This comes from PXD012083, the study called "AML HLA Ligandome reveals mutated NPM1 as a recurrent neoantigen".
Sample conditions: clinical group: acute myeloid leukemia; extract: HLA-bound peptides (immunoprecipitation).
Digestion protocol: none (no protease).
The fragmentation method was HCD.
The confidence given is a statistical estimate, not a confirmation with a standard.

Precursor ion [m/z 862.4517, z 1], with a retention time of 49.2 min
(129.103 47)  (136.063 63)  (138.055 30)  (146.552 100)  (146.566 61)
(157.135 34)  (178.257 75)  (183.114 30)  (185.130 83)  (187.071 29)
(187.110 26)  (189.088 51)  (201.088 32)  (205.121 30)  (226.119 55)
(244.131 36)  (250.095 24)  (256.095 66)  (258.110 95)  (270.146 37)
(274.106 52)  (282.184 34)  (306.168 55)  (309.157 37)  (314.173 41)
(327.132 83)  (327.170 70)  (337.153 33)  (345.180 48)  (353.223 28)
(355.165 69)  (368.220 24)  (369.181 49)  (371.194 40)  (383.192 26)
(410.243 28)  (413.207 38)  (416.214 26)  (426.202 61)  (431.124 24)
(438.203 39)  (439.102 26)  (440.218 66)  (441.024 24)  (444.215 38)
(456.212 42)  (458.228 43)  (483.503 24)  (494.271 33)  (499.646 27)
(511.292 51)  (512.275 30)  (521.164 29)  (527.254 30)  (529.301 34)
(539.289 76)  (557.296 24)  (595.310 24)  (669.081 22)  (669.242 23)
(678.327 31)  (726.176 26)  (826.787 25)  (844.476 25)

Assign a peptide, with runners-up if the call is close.
LAEGSVTSV - very strong

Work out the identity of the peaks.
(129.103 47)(n/a)  (136.063 63)(n/a)  (138.055 30)(n/a)  (146.552 100)(n/a)  (146.566 61)(n/a)
(157.135 34)(a2+)  (178.257 75)(n/a)  (183.114 30)(n/a)  (185.130 83)(b2+)  (187.071 29)(n/a)
(187.110 26)(y2-H2O+)  (189.088 51)(n/a)  (201.088 32)(n/a)  (205.121 30)(y2+)  (226.119 55)(n/a)
(244.131 36)(n/a)  (250.095 24)(n/a)  (256.095 66)(n/a)  (258.110 95)(n/a)  (270.146 37)(n/a)
(274.106 52)(n/a)  (282.184 34)(n/a)  (306.168 55)(y3+)  (309.157 37)(n/a)  (314.173 41)(b3+)
(327.132 83)(n/a)  (327.170 70)(n/a)  (337.153 33)(n/a)  (345.180 48)(n/a)  (353.223 28)(n/a)
(355.165 69)(n/a)  (368.220 24)(n/a)  (369.181 49)(n/a)  (371.194 40)(b4+)  (383.192 26)(n/a)
(410.243 28)(n/a)  (413.207 38)(n/a)  (416.214 26)(n/a)  (426.202 61)(n/a)  (431.124 24)(n/a)
(438.203 39)(n/a)  (439.102 26)(n/a)  (440.218 66)(b5-H2O+)  (441.024 24)(n/a)  (444.215 38)(n/a)
(456.212 42)(n/a)  (458.228 43)(b5+)  (483.503 24)(n/a)  (494.271 33)(n/a)  (499.646 27)(n/a)
(511.292 51)(n/a)  (512.275 30)(n/a)  (521.164 29)(n/a)  (527.254 30)(n/a)  (529.301 34)(a6+)
(539.289 76)(b6-H2O+)  (557.296 24)(b6+)  (595.310 24)(n/a)  (669.081 22)(n/a)  (669.242 23)(n/a)
(678.327 31)(y7+)  (726.176 26)(n/a)  (826.787 25)(n/a)  (844.476 25)(n/a)

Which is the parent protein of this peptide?
X-ray repair cross-complementing protein 5 (XRCC5, P13010), residues 581 to 589.

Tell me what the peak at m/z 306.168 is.
Ion y3+ is the peak at m/z 306.168: the last 3 residues (TSV), charge 1+.

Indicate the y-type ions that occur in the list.
y2, y3 and y7.